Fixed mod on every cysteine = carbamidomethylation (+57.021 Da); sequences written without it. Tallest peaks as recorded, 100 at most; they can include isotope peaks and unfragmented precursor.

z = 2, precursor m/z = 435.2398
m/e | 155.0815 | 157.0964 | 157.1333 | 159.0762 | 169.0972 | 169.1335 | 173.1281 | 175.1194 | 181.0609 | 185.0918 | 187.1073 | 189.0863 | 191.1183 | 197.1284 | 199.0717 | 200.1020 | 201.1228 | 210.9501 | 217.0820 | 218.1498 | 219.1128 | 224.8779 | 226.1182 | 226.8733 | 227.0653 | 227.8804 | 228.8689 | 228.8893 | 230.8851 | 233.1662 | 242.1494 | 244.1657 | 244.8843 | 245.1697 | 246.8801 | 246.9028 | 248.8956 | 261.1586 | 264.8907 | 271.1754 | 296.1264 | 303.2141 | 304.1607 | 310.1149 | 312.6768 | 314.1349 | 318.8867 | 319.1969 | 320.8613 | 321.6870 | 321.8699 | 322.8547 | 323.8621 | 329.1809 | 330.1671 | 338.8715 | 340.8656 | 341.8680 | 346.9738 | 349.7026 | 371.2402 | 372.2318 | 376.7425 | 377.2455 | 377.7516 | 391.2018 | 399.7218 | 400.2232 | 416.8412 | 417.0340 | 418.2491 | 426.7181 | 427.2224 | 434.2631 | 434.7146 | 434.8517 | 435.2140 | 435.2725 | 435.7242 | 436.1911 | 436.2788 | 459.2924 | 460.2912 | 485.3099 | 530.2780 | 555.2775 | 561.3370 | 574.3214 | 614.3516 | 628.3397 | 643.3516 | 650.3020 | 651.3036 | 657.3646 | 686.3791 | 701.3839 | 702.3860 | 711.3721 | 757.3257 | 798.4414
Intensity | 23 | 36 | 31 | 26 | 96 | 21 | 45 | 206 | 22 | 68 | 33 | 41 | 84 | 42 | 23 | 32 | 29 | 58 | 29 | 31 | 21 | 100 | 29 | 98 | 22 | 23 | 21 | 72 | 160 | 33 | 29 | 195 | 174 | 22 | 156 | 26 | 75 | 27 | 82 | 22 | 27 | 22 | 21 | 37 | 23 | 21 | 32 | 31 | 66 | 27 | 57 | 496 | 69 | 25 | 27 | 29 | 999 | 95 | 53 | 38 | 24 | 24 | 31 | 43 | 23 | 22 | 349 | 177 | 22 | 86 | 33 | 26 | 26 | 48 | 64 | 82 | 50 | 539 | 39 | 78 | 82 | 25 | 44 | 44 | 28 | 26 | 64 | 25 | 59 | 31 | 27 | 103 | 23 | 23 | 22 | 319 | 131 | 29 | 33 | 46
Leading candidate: APSEIQPK (confidence 0.98)
Theoretical neutral mass: 868.4654 Da
Precursor mass error: -0.4 ppm
Intensity explained: 19%
Backbone bonds with an ion: 5 of 7
Protein: ATP-dependent Clp protease ATP-binding subunit CLPT1, chloroplastic-like (LOC107772314, A0AC58UBY8)
Measured neutral mass: 868.465 Da
Order not shown by the fragments: I5-Q6, P7-K8
Fragment matches: b2 (169.0972), y2 (244.1657), y2 isotope (245.1697), y7^2+ (399.7218), y7^2+ isotope (400.2232), y4 (485.3099), y5 (614.3516), y6 (701.3839), y6 isotope (702.3860), y7 (798.4414)

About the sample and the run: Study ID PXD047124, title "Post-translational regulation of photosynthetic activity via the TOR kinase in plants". Organism(s): Nicotiana benthamiana. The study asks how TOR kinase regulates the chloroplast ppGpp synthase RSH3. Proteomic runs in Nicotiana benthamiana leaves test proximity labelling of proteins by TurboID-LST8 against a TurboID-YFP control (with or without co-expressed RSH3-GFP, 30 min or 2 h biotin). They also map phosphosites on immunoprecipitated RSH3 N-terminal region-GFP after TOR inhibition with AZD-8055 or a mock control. enzyme=trypsin. MS/MS on Q Exactive, fragmentation by HCD.